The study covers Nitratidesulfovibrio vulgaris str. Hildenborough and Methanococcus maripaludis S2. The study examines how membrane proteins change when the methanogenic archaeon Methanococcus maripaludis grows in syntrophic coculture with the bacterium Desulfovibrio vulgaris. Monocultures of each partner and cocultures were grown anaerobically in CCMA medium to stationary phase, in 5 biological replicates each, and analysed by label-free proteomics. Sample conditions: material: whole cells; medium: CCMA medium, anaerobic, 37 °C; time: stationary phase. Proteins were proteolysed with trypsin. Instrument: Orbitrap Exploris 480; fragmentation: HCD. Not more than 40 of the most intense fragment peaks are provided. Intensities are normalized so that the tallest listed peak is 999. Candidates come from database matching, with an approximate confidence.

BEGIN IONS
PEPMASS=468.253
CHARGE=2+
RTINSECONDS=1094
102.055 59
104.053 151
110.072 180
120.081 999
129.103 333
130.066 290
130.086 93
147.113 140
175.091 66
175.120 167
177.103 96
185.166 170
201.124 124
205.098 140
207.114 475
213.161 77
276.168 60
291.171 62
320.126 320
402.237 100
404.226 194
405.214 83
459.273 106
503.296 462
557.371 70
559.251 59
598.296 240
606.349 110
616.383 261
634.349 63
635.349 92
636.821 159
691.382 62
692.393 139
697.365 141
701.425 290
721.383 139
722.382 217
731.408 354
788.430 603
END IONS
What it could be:
1) FGDIVQTR, 99%
Formula: C41H66N12O13
Matched intensity: 49%
Cleavages seen: 7 of 7
Protein: Heptosyltransferase family protein (DVU_1464, Q72C20)
Organism: Nitratidesulfovibrio vulgaris
Identified fragments: 120.081: imm F | 175.120: y1 | 177.103: a2 | 185.166: int. IV-CO | 205.098: b2 | 213.161: int. IV | 276.168: y2 | 320.126: b3 | 404.226: y3 | 503.296: y4 | 616.383: y5 | 731.408: y6 | 788.430: y7